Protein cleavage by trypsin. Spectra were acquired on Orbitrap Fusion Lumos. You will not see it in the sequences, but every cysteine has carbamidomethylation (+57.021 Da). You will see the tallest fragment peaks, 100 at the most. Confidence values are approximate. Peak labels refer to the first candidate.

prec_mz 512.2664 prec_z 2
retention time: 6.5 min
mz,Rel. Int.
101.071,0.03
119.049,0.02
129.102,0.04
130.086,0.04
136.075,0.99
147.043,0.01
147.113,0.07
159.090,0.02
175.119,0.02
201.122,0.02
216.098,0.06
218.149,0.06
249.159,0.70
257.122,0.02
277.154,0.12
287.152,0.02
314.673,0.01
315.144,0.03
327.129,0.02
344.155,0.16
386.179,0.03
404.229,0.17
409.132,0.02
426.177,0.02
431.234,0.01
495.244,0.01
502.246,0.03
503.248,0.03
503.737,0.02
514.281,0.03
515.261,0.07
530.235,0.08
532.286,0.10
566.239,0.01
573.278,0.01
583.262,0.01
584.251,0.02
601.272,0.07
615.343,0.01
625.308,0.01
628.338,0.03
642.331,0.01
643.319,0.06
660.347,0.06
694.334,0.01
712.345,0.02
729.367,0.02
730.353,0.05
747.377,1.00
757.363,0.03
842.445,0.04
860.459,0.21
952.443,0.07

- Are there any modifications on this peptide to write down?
  Nope.

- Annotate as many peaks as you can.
  147.113 -> y1 +K, 218.149 -> y2 +A, 404.229 -> y3 +W, 532.286 -> y4 +Q, 660.347 -> y5 +Q, 747.377 -> y6 +S, 860.459 -> y7 +L, 277.154 -> b2 +YL, 129.102 -> y1-H2O, 130.086 -> y1-NH3, 201.122 -> y2-NH3, 515.261 -> y4-NH3, 643.319 -> y5-NH3, 729.367 -> y6-H2O, 730.353 -> y6-NH3, 842.445 -> y7-H2O, 249.159 -> a2, 216.098 -> internal SQ, 257.122 -> internal QQ, 287.152 -> internal QW-CO, 315.144 -> internal QW, 344.155 -> internal SQQ, 386.179 -> internal QWA, 530.235 -> internal SQQW, 101.071 -> imm(Q), 136.075 -> imm(Y), 159.090 -> imm(W)

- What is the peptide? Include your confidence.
  YLSQQWAK
Match probability: 99%
Competing matches: none found